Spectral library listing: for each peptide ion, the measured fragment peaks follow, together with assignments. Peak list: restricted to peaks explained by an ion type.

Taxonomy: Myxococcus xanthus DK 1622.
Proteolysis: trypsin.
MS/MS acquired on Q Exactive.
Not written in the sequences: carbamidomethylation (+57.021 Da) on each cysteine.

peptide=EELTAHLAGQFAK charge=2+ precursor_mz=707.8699
Masse 101.072, Int. 23 = imm(Q)
Masse 102.056, Int. 13 = a1
Masse 110.072, Int. 43 = imm(H)
Masse 120.081, Int. 70 = imm(F)
Masse 129.102, Int. 90 = y1-H2O
Masse 130.087, Int. 38 = y1-NH3
Masse 147.113, Int. 64 = y1
Masse 200.139, Int. 13 = y2-H2O
Masse 215.138, Int. 14 = int. LT
Masse 218.150, Int. 52 = y2
Masse 231.097, Int. 34 = a2
Masse 241.082, Int. 27 = b2-H2O
Masse 259.092, Int. 100 = b2
Masse 354.168, Int. 19 = b3-H2O
Masse 365.219, Int. 25 = y3
Masse 372.175, Int. 17 = b3
Masse 436.243, Int. 33 = y8++
Masse 455.214, Int. 20 = b4-H2O
Masse 522.286, Int. 19 = y10++
Masse 550.299, Int. 30 = y5
Masse 578.830, Int. 25 = y11++
Masse 621.336, Int. 65 = y6
Masse 653.324, Int. 15 = a6
Masse 663.308, Int. 18 = b6-H2O
Masse 681.320, Int. 26 = b6
Masse 698.865, Int. 49 = parent-H2O++
Masse 734.418, Int. 63 = y7
Masse 776.398, Int. 13 = b7-H2O
Masse 794.402, Int. 17 = b7
Masse 847.423, Int. 13 = b8-H2O
Masse 871.478, Int. 68 = y8
Masse 942.513, Int. 41 = y9
Masse 1043.562, Int. 43 = y10
Masse 1050.521, Int. 25 = b10
Masse 1156.646, Int. 13 = y11
Est. probability: 0.99

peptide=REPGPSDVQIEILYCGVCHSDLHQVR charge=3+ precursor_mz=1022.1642
Masse 243.134, Int. 11 = int. IE
Masse 274.187, Int. 18 = y2
Masse 286.152, Int. 43 = b2
Masse 402.246, Int. 30 = y3
Masse 483.735, Int. 27 = b9++
Masse 496.257, Int. 33 = y8++
Masse 539.307, Int. 36 = y4
Masse 540.279, Int. 42 = b10++
Masse 576.271, Int. 45 = y9++
Masse 604.799, Int. 100 = b11++
Masse 652.392, Int. 62 = y5
Masse 661.341, Int. 51 = b12++
Masse 717.878, Int. 40 = b13++
Masse 734.337, Int. 40 = y12++
Masse 739.335, Int. 50 = b7
Masse 767.416, Int. 28 = y6
Masse 815.863, Int. 33 = y13++
Masse 838.406, Int. 32 = b8
Masse 854.447, Int. 62 = y7
Masse 872.410, Int. 11 = y14++
Masse 966.462, Int. 41 = b9
Masse 991.507, Int. 41 = y8
Masse 1016.490, Int. 43 = parent-NH3+++
Masse 1079.538, Int. 21 = b10
Masse 1151.538, Int. 64 = y9
Masse 1207.048, Int. 26 = b21++
Masse 1208.593, Int. 81 = b11
Masse 1307.634, Int. 61 = y11
Masse 1321.677, Int. 46 = b12
Masse 1434.758, Int. 43 = b13
Masse 1467.666, Int. 73 = y12
Masse 1597.815, Int. 33 = b14
Masse 1630.736, Int. 62 = y13
Masse 1743.793, Int. 35 = y14
Masse 1913.943, Int. 18 = b17
Est. probability: 0.99

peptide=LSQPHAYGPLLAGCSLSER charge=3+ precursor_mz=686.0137
Masse 155.082, Int. 4 = int. GP
Masse 157.133, Int. 6 = int. LA-CO
Masse 173.129, Int. 5 = a2
Masse 175.119, Int. 16 = y1
Masse 185.129, Int. 6 = int. LA
Masse 201.123, Int. 4 = b2
Masse 218.060, Int. 4 = int. GC
Masse 235.120, Int. 6 = int. PH
Masse 268.165, Int. 4 = int. GPL
Masse 376.175, Int. 9 = y6++
Masse 391.193, Int. 17 = y3
Masse 467.231, Int. 4 = b9-H2O++
Masse 476.237, Int. 13 = b9++
Masse 504.278, Int. 13 = y4
Masse 532.780, Int. 9 = b10++
Masse 591.310, Int. 32 = y5
Masse 634.333, Int. 7 = b6
Masse 751.340, Int. 27 = y6
Masse 797.394, Int. 11 = b7
Masse 808.361, Int. 100 = y7
Masse 854.414, Int. 22 = b8
Masse 864.433, Int. 5 = y16++
Masse 879.398, Int. 78 = y8
Masse 923.467, Int. 5 = a9
Masse 951.466, Int. 9 = b9
Masse 992.484, Int. 20 = y9
Masse 1036.550, Int. 7 = a10
Masse 1064.552, Int. 46 = b10
Masse 1177.635, Int. 7 = b11
Est. probability: 0.99